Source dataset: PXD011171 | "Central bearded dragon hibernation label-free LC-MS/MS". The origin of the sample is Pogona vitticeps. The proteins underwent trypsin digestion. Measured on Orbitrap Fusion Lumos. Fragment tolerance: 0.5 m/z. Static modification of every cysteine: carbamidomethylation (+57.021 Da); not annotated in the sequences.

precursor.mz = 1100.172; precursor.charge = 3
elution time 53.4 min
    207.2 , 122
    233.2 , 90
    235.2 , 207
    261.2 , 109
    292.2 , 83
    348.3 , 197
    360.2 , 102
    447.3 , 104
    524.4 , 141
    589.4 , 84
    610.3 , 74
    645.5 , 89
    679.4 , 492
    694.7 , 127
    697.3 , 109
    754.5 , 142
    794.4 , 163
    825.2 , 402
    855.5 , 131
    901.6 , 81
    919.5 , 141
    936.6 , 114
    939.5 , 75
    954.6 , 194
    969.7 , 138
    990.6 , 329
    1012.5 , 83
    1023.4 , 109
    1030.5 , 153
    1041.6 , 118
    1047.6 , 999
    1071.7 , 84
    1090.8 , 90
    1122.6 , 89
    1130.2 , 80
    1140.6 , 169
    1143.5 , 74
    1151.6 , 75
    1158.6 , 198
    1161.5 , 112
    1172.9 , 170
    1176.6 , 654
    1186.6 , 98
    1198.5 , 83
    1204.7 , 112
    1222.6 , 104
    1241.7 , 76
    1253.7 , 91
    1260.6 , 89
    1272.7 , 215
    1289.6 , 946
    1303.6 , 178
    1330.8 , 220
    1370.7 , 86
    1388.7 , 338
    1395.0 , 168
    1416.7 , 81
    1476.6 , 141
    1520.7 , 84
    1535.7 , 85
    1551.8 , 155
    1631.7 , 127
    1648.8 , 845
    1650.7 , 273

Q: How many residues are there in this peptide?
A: 28 residues in total.

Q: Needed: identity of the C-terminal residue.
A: Residue: lysine (K).

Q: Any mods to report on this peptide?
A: No.

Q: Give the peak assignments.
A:
a2: 207.2
b2: 235.2
b3: 348.3
y7 2+: 447.3
y9 2+: 524.4
y11 2+: 645.5
y5: 679.4
b6: 754.5
y6: 794.4
y14 2+: 825.2
b7: 855.5
b8-H2O: 936.6
y16 2+: 939.5
b8: 954.6
y8: 990.6
y9-NH3: 1030.5
b9: 1041.6
y9: 1047.6
y10-H2O: 1158.6
y20 2+: 1172.9
y10: 1176.6
b10-H2O: 1186.6
b10: 1204.7
y21 2+: 1222.6
y11: 1289.6
y23 2+: 1330.8
y12-H2O: 1370.7
y12: 1388.7
y24 2+: 1395.0
y25 2+: 1476.6
b13: 1535.7
y13: 1551.8
y14: 1648.8
b14: 1650.7

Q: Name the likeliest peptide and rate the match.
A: {"SFIYKDTVSYGCNDPYVLEGPVDSRCEK": "very high"}